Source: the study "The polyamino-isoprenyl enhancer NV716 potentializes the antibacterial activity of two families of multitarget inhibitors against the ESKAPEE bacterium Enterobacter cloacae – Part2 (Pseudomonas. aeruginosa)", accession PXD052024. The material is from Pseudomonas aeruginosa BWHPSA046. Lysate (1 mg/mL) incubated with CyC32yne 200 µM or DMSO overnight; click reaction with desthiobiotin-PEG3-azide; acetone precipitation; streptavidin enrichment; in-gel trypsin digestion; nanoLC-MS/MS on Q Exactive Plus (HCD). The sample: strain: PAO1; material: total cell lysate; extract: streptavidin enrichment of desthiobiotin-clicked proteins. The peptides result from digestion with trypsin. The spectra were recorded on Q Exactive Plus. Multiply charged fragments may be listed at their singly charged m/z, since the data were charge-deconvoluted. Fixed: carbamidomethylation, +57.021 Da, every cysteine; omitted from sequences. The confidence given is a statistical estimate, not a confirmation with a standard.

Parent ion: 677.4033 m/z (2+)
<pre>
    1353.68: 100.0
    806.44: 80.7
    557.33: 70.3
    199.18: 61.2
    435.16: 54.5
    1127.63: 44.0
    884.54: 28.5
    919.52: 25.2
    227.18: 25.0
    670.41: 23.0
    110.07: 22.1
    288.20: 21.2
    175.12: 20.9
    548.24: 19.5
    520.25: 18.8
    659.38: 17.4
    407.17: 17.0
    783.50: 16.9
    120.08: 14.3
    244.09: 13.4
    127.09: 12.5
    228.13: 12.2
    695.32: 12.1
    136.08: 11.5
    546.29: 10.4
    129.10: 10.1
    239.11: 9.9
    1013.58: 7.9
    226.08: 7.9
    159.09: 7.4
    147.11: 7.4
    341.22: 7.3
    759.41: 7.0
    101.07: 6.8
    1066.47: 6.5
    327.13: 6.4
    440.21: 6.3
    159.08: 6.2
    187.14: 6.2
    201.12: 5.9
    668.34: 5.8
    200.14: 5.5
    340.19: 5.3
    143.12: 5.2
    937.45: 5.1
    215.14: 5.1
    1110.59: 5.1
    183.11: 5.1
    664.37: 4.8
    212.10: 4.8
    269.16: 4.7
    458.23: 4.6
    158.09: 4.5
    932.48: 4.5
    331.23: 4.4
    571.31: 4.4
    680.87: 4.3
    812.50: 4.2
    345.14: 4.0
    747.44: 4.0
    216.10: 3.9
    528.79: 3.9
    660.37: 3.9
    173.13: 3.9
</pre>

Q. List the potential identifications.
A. ILNETLLPELAK, probability 0.99

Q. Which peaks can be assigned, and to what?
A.
mz,ion
129.10,y1-H2O
147.11,y1
199.18,a2
200.14,y2-H2O
201.12,y2-NH3
227.18,b2
327.13,internal-NET-H2O
331.23,y3
340.19,internal-LPE
341.22,b3
345.14,internal-NET
458.23,internal-LNET
557.33,y5
571.31,b5
670.41,y6
783.50,y7
884.54,y8
1013.58,y9
1110.59,y10-NH3
1127.63,y10